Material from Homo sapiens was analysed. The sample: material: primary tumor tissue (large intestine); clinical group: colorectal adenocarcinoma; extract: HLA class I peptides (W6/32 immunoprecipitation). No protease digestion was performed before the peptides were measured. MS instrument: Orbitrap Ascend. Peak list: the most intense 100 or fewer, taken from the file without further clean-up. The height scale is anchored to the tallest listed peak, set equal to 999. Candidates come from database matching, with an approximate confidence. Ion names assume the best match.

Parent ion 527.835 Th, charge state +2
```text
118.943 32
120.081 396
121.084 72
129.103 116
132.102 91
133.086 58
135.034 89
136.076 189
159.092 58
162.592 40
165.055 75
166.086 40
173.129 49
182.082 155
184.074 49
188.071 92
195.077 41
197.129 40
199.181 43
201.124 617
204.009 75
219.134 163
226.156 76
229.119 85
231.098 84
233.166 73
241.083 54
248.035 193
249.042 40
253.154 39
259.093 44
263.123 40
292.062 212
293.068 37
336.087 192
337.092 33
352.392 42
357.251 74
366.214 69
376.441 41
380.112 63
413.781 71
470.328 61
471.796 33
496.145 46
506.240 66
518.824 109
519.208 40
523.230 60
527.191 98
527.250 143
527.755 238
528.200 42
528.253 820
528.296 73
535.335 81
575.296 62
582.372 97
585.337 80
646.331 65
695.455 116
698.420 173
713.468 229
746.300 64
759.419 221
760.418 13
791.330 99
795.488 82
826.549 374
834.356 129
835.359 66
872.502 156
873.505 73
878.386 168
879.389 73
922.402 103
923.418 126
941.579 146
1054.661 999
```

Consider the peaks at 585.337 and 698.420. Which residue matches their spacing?
Between the peaks lies a gap of 113.083, matching leucine or isoleucine (L/I), for which the residue mass is 113.084.

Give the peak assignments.
1054.661 precursor
201.124 a2
826.549 y7
713.468 y6
698.420 b6
695.455 y6-H2O
132.102 y1
229.119 b2
585.337 b5
357.251 y3
413.781 y7++

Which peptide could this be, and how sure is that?
DIISRIPKI
Confidence: 0.99
Close rivals: none

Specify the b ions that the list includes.
b2, b5 and b6.